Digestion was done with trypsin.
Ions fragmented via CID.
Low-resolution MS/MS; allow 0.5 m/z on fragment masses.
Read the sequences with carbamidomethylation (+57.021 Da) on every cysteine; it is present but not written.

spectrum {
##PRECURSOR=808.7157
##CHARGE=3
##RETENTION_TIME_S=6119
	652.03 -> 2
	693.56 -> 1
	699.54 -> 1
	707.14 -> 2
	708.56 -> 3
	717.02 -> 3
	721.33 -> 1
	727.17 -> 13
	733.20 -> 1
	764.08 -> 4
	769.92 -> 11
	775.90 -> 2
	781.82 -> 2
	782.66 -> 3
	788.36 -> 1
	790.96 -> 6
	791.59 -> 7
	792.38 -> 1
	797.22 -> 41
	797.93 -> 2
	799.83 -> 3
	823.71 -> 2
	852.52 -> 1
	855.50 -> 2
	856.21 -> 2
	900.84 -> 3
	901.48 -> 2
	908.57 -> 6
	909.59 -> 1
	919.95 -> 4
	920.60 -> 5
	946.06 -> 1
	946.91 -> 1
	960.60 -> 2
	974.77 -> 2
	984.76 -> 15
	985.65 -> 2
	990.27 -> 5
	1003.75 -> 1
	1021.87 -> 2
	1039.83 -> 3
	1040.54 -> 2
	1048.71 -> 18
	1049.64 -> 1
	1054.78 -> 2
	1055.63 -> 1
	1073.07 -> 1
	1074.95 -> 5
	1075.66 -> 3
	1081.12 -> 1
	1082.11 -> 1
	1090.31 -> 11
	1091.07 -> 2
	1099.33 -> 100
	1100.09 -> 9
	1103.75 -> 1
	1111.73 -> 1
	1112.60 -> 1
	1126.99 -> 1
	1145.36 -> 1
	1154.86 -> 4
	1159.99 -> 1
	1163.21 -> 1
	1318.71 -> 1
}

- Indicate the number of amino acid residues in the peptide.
  It has 19 residues.

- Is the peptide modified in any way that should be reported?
  Yes, report a heavy SILAC label on K19.

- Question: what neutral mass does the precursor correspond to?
  2423.125 Da, i.e. (m/z − 1.00728) × 3.

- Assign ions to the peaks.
  y11++ 708.56 | y12++ 781.82 | y13++ 855.50 | y14++ 919.95 | y15++ 984.76 | y16++ 1048.71 | y17++ 1099.33 | y17-H2O+++ 727.17 | y18-H2O+++ 769.92 | y17-H2O++ or y17-NH3++ 1090.31

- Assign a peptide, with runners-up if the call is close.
  - VQTQEEFFYTFNELHQNNK[Label:13C(6)15N(2)] (confident)

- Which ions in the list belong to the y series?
  y11, y12, y13, y14, y15, y16 and y17.

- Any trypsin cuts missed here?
  The peptide contains none.